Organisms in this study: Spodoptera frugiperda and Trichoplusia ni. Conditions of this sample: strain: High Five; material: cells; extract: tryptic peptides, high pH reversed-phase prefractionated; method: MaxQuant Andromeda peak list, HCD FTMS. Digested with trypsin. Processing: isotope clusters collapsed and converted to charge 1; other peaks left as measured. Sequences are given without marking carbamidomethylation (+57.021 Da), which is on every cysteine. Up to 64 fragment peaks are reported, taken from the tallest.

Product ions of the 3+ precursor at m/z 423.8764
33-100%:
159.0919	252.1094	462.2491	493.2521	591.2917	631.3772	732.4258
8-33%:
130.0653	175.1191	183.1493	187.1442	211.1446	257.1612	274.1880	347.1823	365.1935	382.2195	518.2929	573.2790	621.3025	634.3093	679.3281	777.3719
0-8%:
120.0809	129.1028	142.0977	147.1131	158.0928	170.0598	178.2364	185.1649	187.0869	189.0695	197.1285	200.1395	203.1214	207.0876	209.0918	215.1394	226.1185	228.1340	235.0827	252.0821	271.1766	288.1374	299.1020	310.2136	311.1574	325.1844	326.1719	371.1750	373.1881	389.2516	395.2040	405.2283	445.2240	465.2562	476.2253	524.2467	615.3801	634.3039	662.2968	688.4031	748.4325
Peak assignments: 175.1191 -> y1 +R | 274.1880 -> y2 +V | 405.2283 -> y3 +M | 462.2491 -> y4 +G | 591.2917 -> y5 +E | 777.3719 -> y6 +W | 252.1094 -> b2 +HN | 365.1935 -> b3 +L | 493.2521 -> b4 +Q | 679.3281 -> b5 +W | 158.0928 -> y1-NH3 | 257.1612 -> y2-NH3 | 445.2240 -> y4-NH3 | 573.2790 -> y5-H2O | 235.0827 -> b2-NH3 | 347.1823 -> b3-H2O | 476.2253 -> b4-NH3 | 465.2562 -> a4 | 189.0695 -> internal GM | 200.1395 -> internal NL-CO | 228.1340 -> internal NL | 288.1374 -> internal GMV | 159.0919 -> imm. W
Ranking: {"HNLQWEGMVR": "99%"}
PTMs: none
Elemental formula: C55H84N18O15S
Calculated mass: 1268.6084 Da
Error: -0.8 ppm
Share of listed intensity explained: 58%
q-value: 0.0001
Taxon: Trichoplusia ni